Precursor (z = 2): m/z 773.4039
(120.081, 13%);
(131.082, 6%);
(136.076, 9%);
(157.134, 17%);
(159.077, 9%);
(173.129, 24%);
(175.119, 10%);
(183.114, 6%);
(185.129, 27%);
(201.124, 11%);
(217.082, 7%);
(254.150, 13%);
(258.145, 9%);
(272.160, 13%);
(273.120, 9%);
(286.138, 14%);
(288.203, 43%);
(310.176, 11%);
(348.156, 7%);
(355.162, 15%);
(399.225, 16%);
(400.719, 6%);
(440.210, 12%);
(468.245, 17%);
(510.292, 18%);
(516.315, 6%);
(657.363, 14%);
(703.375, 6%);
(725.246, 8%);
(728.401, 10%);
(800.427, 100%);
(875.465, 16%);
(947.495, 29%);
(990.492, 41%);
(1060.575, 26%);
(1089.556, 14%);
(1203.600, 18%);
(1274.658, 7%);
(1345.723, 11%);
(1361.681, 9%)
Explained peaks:
mz,ion
310.176,y2 +YK
510.292,y4 +SL
657.363,y5 +F
728.401,y6 +A
875.465,y7 +F
990.492,y8 +D
1089.556,y9 +V
1203.600,y10 +N
1274.658,y11 +A
1361.681,y12 +S
185.129,b2 +LA
272.160,b3 +S
254.150,b3-H2O
440.210,b5-NH3
157.134,a2
131.082,int. AS-CO
159.077,int. AS
173.129,int. SL-CO
183.114,int. SL-H2O
201.124,int. SL
273.120,int. SAN
120.081,immonium F
136.076,immonium Y
Candidates, best first: {"LASANVDFAFSLYK": 0.99}
Modifications: none; Calculated monoisotopic mass: 1544.7875 Da; Observed mass: 1544.793 Da; Residues whose order the peaks leave open: L1-A2, S11-L12, Y13-K14

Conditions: Sample source (organism): Homo sapiens. The fragmentation method was HCD.